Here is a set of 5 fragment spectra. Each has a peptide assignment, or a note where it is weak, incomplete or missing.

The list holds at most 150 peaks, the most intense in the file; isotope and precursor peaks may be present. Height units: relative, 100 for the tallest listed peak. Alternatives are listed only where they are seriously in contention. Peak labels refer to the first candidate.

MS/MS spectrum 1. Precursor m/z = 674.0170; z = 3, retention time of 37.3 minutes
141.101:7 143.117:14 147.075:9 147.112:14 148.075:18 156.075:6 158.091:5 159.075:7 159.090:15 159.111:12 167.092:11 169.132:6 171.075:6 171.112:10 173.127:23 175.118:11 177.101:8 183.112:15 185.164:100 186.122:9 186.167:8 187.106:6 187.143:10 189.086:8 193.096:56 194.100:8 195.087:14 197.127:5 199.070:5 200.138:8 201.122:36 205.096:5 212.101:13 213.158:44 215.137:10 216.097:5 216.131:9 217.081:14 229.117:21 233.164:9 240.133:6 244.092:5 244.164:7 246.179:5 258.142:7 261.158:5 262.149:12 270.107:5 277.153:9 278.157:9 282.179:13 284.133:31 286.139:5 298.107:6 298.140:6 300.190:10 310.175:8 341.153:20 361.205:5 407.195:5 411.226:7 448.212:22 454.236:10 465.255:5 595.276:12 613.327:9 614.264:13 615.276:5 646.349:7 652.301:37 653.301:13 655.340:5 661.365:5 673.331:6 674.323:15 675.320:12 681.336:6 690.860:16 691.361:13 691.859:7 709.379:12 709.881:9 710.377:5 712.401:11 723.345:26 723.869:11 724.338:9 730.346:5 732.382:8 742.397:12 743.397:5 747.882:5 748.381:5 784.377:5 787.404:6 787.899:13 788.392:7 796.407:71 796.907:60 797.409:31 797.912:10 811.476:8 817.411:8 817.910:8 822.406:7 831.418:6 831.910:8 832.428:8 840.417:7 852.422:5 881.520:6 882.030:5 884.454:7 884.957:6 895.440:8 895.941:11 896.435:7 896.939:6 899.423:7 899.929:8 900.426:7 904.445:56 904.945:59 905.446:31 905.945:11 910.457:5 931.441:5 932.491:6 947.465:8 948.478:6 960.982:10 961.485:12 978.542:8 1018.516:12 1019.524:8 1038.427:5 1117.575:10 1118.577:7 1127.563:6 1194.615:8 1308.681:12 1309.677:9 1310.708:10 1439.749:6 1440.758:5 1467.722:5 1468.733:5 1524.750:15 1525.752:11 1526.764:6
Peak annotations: 147.075 y1, 284.133 y2, 341.153 y3, 454.236 y4, 614.264 y5, 784.377 y7, 931.441 y8, 1127.563 y10, 690.860 y12++, 747.882 y13++, 796.407 y14++, 904.445 y16++, 960.982 y17++, 213.158 b2, 300.190 b3, 787.899 y14-NH3++, 852.422 y15-NH3++, 895.440 y16-H2O++, 895.941 y16-NH3++, 282.179 b3-H2O, 411.226 b4-H2O, 185.164 a2, 465.255 internal PNPR, 186.167 a2 isotope, 691.361 y12++ isotope, 691.859 y12++ 2nd isotope, 748.381 y13++ isotope, 796.907 y14++ isotope, 797.409 y14++ 2nd isotope, 797.912 y14++ 3rd isotope, 896.435 y16-NH3++ isotope, 896.939 y16-NH3++ 2nd isotope, 904.945 y16++ isotope, 905.446 y16++ 2nd isotope, 905.945 y16++ 3rd isotope, 961.485 y17++ isotope
Best hit: VLSEPNPRPVFGIC[+57.0215]LGHQ
ID confidence: firm, 99%
PTMs: carbamidomethylation on C14
Share of listed intensity explained: 40%
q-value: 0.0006
Taxon: Homo sapiens
Residues the ladder does not order: P7-R8, P9-V10, G12-I13

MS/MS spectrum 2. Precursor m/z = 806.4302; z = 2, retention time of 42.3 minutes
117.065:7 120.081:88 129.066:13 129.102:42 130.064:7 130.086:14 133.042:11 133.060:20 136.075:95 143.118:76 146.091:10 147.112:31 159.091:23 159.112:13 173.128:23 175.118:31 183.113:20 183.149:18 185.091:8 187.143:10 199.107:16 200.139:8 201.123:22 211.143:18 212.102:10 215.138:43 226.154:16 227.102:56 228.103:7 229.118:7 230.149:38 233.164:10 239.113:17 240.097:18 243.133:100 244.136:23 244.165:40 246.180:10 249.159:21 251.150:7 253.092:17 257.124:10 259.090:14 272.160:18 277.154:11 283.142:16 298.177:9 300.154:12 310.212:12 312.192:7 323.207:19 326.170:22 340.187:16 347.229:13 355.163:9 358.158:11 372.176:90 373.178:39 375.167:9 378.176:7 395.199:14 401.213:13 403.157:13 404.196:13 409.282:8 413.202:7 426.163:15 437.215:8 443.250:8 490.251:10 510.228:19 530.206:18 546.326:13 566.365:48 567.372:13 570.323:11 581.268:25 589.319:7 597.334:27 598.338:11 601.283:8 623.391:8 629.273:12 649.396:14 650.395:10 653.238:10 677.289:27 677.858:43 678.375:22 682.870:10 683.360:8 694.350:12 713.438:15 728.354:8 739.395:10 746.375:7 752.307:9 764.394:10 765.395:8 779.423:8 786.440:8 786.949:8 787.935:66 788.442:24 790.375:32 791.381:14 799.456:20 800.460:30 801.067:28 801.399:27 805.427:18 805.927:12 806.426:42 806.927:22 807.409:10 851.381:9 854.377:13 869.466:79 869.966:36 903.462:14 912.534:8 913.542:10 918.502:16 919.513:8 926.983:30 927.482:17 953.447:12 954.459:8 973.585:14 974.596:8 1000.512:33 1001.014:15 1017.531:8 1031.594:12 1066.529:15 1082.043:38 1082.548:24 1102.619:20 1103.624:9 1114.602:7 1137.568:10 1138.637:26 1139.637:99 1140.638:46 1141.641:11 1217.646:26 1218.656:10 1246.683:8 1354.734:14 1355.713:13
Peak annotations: 147.112 y1, 246.180 y2, 347.229 y3, 546.326 y5, 918.502 y8, 1031.594 y9, 1102.619 y10, 1217.646 y11, 677.858 y12++, 395.199 b3, 510.228 b4, 581.268 b5, 694.350 b6, 854.377 b7, 953.447 b8, 1066.529 b9, 1137.568 b10, 129.102 y1-H2O, 130.086 y1-NH3, 117.065 a1, 230.149 a2, 806.426 prec++, 133.042 C(cam) immonium, 806.927 prec++ isotope, 919.513 y8 isotope, 1103.624 y10 isotope, 1218.656 y11 isotope
Best hit: [+57.0215]-SLHDALC[+57.0215]VLAQTVK
ID confidence: tentative, 40%
Other candidates: SLH[+57.0215]DALC[+57.0215]VLAQTVK - speculative, 25%
Positional isomers that this scan does not fully resolve.

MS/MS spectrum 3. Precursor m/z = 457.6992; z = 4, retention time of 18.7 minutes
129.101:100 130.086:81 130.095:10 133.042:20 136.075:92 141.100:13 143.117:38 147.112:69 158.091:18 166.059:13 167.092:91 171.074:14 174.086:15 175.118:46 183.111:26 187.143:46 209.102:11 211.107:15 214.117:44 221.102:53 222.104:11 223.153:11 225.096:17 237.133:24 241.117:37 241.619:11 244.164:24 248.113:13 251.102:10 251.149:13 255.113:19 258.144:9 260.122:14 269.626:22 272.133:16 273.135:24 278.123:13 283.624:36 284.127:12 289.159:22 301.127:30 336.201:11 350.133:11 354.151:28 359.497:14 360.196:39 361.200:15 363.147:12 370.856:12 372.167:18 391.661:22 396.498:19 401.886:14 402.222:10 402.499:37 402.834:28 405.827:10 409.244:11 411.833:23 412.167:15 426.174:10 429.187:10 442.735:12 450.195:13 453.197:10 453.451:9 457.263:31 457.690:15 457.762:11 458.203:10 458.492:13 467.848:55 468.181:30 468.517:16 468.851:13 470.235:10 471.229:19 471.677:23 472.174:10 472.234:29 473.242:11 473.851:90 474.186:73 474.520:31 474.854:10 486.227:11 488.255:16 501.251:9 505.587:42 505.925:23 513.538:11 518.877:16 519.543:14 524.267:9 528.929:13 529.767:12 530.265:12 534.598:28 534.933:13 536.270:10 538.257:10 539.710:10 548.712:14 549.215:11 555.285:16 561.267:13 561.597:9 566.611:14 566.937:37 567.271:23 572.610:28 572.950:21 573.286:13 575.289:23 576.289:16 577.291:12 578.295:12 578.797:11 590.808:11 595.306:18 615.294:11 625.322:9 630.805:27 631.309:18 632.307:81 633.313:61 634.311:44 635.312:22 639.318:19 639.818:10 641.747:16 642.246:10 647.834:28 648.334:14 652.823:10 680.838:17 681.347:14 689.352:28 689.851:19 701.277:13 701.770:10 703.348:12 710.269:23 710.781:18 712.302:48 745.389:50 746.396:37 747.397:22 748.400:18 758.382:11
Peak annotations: 147.112 y1, 409.244 y3, 524.267 y4, 595.306 y5, 301.127 b2, 372.167 b3, 283.624 b4++, 391.661 b6++, 471.677 b7++, 548.712 b9++, 411.833 b10+++, 710.269 b12++, 473.851 b12+++, 129.101 y1-H2O, 130.086 y1-NH3, 354.151 b3-H2O, 539.710 b9-H2O++, 701.277 b12-H2O++, 273.135 a2, 453.197 prec-H2O++++, 350.133 internal ADY, 429.187 internal YAH[+57.0215], 133.042 C(cam) immonium, 136.075 Y immonium, 284.127 b4++ isotope, 412.167 b10+++ isotope, 453.451 prec-H2O++++ isotope, 472.174 b7++ isotope, 474.186 b12+++ isotope, 474.520 b12+++ 2nd isotope, 474.854 b12+++ 3rd isotope, 549.215 b9++ isotope
Best hit: HYAH[+57.0215]TDC[+57.0215]PGHADYVK
ID confidence: speculative, 30%
Other candidates: [+57.0215]-HYAHTDC[+57.0215]PGHADYVK - speculative, 15%; HYAHTDC[+57.0215]PGH[+57.0215]ADYVK - speculative, 10%; HYAHTD[+57.0215]C[+57.0215]PGHADYVK - speculative, 5%
Positional isomers that this scan does not fully resolve.

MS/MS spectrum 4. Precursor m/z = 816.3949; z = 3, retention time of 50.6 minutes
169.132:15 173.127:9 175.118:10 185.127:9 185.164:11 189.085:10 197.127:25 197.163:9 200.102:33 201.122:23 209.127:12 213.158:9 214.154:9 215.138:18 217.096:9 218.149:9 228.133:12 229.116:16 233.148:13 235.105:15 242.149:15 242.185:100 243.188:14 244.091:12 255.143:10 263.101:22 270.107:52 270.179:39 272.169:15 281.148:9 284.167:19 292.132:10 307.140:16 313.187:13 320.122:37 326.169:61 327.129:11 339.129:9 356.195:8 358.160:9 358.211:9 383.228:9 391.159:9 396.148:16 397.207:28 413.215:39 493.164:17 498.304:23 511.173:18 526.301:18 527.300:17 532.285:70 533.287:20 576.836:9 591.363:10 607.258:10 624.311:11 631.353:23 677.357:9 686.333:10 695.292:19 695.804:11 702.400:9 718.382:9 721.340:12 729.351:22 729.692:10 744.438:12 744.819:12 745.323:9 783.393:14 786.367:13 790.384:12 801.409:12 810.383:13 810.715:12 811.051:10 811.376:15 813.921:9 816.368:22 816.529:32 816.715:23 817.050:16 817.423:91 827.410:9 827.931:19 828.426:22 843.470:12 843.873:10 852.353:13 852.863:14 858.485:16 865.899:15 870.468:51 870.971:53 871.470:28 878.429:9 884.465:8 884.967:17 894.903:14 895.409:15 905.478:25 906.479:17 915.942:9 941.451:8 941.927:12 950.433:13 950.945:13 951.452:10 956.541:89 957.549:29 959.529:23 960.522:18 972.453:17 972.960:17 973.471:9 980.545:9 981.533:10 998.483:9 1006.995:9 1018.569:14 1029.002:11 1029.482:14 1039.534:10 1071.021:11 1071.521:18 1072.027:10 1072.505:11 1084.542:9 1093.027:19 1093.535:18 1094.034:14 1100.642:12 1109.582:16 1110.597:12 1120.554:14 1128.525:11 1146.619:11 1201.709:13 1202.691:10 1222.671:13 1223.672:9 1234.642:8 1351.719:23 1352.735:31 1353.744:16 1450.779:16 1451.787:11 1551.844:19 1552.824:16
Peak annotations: 175.118 y1, 272.169 y2, 532.285 y4, 631.353 y5, 744.438 y6, 858.485 y7, 959.529 y8, 1234.642 y10, 865.899 y14++, 972.453 y16++, 1029.002 y17++, 1093.027 y19++, 263.101 b2, 320.122 b3, 391.159 b4, 255.143 y2-NH3, 1029.482 b10-NH3, 235.105 a2, 292.132 a3, 810.383 prec-H2O+++, 533.287 y4 isotope, 810.715 prec-H2O+++ isotope, 811.051 prec-H2O+++ 2nd isotope, 972.960 y16++ isotope, 1093.535 y19++ isotope, 1094.034 y19++ 2nd isotope
Best hit: FDGALNVDLTEFQTNLVPYPR plus a potassium ion in place of a proton (+37.956 Da), site not determined
ID confidence: good, 90%

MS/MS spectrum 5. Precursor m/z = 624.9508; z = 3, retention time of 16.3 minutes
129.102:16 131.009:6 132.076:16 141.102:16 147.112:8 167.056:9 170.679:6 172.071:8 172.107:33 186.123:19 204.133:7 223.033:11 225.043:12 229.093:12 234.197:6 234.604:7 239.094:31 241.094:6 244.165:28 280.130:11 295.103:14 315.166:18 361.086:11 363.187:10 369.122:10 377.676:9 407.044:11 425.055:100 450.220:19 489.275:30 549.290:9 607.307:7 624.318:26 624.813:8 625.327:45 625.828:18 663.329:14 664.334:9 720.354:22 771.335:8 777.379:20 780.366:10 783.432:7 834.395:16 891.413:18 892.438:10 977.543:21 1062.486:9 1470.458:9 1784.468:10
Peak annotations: 147.112 y1, 363.187 y3, 450.220 y4, 549.290 y5, 663.329 y7, 720.354 y8, 777.379 y9, 834.395 y10, 891.413 y11, 1062.486 y14, 186.123 b1, 315.166 b2, 377.676 b9++, 129.102 y1-H2O, 771.335 y22-NH3++, 172.071 internal GGG, 229.093 internal GGGG, 664.334 y7 isotope
Best hit: [+57.0215]-KEPGGGGGGGGGGGGGGGGVSSEK
ID confidence: good, 85%
PTMs: carbamidomethylation on the N-terminus
Share of listed intensity explained: 31%
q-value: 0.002
Taxon: Homo sapiens
Residues the ladder does not order: P3-G9, S22-E23

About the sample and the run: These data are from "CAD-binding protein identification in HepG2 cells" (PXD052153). Sample organism: Homo sapiens. Recorded for this sample: strain: HepG2; material: cell lysate; genotype: stable expression of FLAG-tagged CAD; treatment: pull-down with bait FLAG-CAD; extract: anti-FLAG M2 affinity purification, on-bead tryptic digest. Peptides were produced with trypsin as the protease. Fragmentation: HCD; instrument: Q Exactive.